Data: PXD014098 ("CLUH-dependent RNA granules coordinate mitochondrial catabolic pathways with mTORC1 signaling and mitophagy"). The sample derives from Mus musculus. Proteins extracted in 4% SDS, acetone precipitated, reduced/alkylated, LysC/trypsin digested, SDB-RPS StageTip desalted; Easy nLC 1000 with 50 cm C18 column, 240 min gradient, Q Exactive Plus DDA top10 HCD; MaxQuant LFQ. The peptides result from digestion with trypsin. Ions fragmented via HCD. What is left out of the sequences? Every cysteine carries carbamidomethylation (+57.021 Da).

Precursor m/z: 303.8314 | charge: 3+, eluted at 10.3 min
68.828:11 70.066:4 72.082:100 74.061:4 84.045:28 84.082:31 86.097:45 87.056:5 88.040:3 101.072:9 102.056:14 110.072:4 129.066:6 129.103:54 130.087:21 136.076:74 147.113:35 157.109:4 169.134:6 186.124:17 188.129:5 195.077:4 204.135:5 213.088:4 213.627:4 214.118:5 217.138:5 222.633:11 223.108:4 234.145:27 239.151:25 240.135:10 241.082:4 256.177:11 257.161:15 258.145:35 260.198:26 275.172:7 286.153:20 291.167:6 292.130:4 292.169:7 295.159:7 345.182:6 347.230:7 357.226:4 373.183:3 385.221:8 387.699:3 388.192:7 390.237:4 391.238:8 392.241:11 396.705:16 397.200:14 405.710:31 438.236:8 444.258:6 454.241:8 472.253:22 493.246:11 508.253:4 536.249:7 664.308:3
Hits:
1. VRESYQK (99%)
Modifications: none; Chemical formula: C39H64N12O13; Explained intensity: 67%; Source protein: NAD(P) transhydrogenase, mitochondrial (Nnt, Q61941); Location: 1080-1086; Observed mass: 908.472 Da; Order taken from the database: none
Ion assignments:
68.828 11 ?
70.066 4 ?
72.082 100 Imm-V
74.061 4 y1++
84.045 28 Imm-E-H2O
84.082 31 Imm-K-NH3
86.097 45 ?
87.056 5 ?
88.040 3 ?
101.072 9 Imm-Q
102.056 14 Imm-E
110.072 4 ?
129.066 6 ?
129.103 54 y1-H2O
130.087 21 y1-NH3
136.076 74 Imm-Y
147.113 35 y1
157.109 4 ?
169.134 6 ?
186.124 17 ?
188.129 5 ?
195.077 4 ?
204.135 5 ?
213.088 4 ?
213.627 4 ?
214.118 5 ?
217.138 5 ?
222.633 11 ?
223.108 4 ?
234.145 27 ?
239.151 25 b2-NH3
240.135 10 ?
241.082 4 ?
256.177 11 b2
257.161 15 y2-H2O
258.145 35 y2-NH3
260.198 26 ?
275.172 7 y2
286.153 20 internal RE
291.167 6 ?
292.130 4 internal YQ
292.169 7 ?
295.159 7 ?
345.182 6 ?
347.230 7 ?
357.226 4 a3
373.183 3 b6-H2O++
385.221 8 b3
387.699 3 ?
388.192 7 ?
390.237 4 ?
391.238 8 ?
392.241 11 ?
396.705 16 y6-H2O++
397.200 14 y6-NH3++
405.710 31 y6++
438.236 8 y3
444.258 6 a4
454.241 8 b4-H2O
472.253 22 b4
493.246 11 ?
508.253 4 ?
536.249 7 internal RESY
664.308 3 ?